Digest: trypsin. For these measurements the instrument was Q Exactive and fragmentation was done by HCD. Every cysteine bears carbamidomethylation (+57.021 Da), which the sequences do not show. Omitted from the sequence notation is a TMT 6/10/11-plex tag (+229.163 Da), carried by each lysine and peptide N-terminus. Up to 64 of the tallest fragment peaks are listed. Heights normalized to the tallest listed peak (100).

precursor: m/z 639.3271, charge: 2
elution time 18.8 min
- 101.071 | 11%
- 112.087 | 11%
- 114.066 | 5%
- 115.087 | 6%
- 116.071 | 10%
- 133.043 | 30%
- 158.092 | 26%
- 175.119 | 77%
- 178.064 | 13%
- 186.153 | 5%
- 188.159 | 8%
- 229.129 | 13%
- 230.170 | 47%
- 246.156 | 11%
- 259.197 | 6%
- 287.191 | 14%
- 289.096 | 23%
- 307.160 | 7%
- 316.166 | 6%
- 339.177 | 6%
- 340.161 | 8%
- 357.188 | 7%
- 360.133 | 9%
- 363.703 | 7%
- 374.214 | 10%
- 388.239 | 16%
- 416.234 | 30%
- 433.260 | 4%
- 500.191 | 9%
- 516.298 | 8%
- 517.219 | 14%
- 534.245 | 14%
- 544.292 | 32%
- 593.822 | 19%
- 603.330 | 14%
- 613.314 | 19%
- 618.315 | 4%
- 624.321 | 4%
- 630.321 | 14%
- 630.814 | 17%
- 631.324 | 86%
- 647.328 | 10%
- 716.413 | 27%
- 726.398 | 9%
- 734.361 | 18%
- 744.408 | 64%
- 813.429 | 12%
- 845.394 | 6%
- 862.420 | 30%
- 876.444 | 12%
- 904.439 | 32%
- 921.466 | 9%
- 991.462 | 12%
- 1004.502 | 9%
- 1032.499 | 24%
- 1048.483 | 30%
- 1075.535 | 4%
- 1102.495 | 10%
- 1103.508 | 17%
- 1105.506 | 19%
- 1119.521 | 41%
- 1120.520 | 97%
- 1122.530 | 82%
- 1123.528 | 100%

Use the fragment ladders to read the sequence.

Neutral precursor mass: 1276.640 Da, from m/z 639.3271 at charge 2+.

y series, read from the C-terminus, beginning at water plus a proton (19.018):
y1 175.119: +156.101 = R
y2 246.156: +71.037 = A
y3 374.214: +128.058 = Q
y4 534.245: +160.031 = C(+57.02)
y5 647.328: +113.083 = L/I
y6 734.361: +87.033 = S
y7 862.420: +128.059 = Q
y8 991.462: +129.042 = E
Intact peptide (MH+) less the final y ion: 286.18 = G with the terminal +229.16

b ions, from the N-terminus, starting at a proton (1.007):
b1 287.191: +286.184 = G with the terminal +229.16
b2 416.234: +129.043 = E
b3 544.292: +128.058 = Q
b4 631.324: +87.032 = S
b5 744.408: +113.084 = L/I
b6 904.439: +160.031 = C(+57.02)
b7 1032.499: +128.060 = Q
Step from the last b ion to MH+ less water: 227.14 = possibly A + R, or L/I + N, or Q + V

The matching peptide is GEQSICQAR; 1276.640 Da is its calculated mass. The steps do not tell L from I, so the letters chosen there are not shown by the ladders.

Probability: 0.99
Marked peaks:
631.324	b4
175.119	y1
744.408	b5
230.170	tag ion
904.439	b6
544.292	b3
416.234	b2
133.043	C(cam) immonium
862.420	y7
716.413	a5
158.092	y1-NH3
1032.499	b7
289.096	internal-CQ
613.314	b4-H2O
734.361	y6
630.814	precursor-NH3^2
388.239	a2
517.219	y4-NH3
603.330	a4
630.321	precursor-H2O^2
287.191	b1
534.245	y4
229.129	y2-NH3
991.462	y8
876.444	a6
101.071	Q immonium
246.156	y2
112.087	R-NH3 immonium
374.214	y3
647.328	y5
360.133	internal-CQA
726.398	b5-H2O
1004.502	a7
516.298	a3
357.188	y3-NH3
845.394	y7-NH3
259.197	a1